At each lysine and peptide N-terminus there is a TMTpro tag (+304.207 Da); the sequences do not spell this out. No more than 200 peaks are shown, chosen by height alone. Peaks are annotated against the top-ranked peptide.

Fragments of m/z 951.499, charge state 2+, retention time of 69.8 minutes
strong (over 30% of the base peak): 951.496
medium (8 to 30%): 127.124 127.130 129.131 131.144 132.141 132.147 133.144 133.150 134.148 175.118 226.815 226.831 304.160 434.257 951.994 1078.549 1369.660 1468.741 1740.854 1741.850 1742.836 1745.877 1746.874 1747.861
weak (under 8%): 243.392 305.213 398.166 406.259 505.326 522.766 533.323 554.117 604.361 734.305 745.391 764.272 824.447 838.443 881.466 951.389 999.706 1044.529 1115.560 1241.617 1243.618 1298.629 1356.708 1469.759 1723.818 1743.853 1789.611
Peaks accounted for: y1 +R = 175.118, y2 +E = 304.160, y9 = 1078.549, y10 +Y = 1241.617, y11 +G = 1298.629, y12 +A = 1369.660, y13 +V = 1468.741, b1 +E = 434.257, b2 +V = 533.323, b3 +A = 604.361, b5 +GY = 824.447, b6 +G = 881.466, b7 +Y = 1044.529, b8 +A = 1115.560, b9 +Q = 1243.618, b10 +I = 1356.708, a1 = 406.259, a2 = 505.326, prec^2 = 951.496, whole tag = 305.213, reporter = 127.124, reporter = 127.130, reporter = 129.131, reporter = 131.144, reporter = 132.141, reporter = 132.147, reporter = 133.144, reporter = 133.150, reporter = 134.148, prec^2 13C = 951.994
Assignment: EVAGYGYAQIIEER
Confidence: 99%
Competing matches: none
Elemental formula: C79[13C]7H133N19[15N]2O27
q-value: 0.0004
From protein: ATP-dependent protease La (B9G79_08100, A0A1Z3N7V9)
Residues: 67-80
Observed mass: 1900.983 Da

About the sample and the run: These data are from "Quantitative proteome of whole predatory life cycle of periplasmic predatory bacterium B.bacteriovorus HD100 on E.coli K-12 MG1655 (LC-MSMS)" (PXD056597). Origin (species): Bdellovibrio bacteriovorus HD100. Proteins were digested with trypsin. Data were collected on Orbitrap Fusion Lumos.